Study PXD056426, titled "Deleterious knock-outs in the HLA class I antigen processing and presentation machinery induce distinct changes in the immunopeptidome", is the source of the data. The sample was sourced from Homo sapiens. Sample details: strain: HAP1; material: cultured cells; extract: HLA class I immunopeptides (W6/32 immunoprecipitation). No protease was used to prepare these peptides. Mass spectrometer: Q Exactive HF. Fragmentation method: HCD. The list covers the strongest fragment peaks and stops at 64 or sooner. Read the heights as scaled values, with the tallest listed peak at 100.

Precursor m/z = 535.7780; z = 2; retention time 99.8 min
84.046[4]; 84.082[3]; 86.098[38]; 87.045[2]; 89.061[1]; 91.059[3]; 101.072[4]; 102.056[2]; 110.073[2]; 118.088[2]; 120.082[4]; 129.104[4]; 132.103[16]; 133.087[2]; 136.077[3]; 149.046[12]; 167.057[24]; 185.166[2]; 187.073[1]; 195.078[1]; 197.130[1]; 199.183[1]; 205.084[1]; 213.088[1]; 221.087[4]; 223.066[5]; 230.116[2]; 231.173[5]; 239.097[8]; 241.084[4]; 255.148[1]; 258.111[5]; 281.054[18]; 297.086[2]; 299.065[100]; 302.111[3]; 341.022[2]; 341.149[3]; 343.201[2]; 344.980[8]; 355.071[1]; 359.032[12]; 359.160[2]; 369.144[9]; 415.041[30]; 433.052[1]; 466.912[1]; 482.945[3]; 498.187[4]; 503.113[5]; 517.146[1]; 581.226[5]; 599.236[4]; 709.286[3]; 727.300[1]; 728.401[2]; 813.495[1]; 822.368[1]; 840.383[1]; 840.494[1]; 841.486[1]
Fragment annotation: Imm-L/I (86.098), y(1) (132.103), b(3) (369.144), b(5)-H2O (581.226), y(2) (231.173), b(2) (241.084), b(4) (498.187), Imm-Q (101.072), a(1) (84.046), b(5) (599.236), a(3) (341.149), b(6)-H2O (709.286), Imm-E (102.056), int. TQI (343.201), int. QET (359.160), a(2) (213.088), b(7) (840.383), b(6) (727.300), b(7)-H2O (822.368)
Likeliest peptide: (-17.03)-QEQETQIVL [near certain]
Modified residues: cyclisation to pyroglutamate on the N-terminus
Calculated mass: 1069.5292 Da
Matched intensity: 28%
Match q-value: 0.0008
Source protein: Bifunctional 3'-5' exonuclease/ATP-dependent helicase WRN (WRN, Q14191)
Neutral mass: 1069.541 Da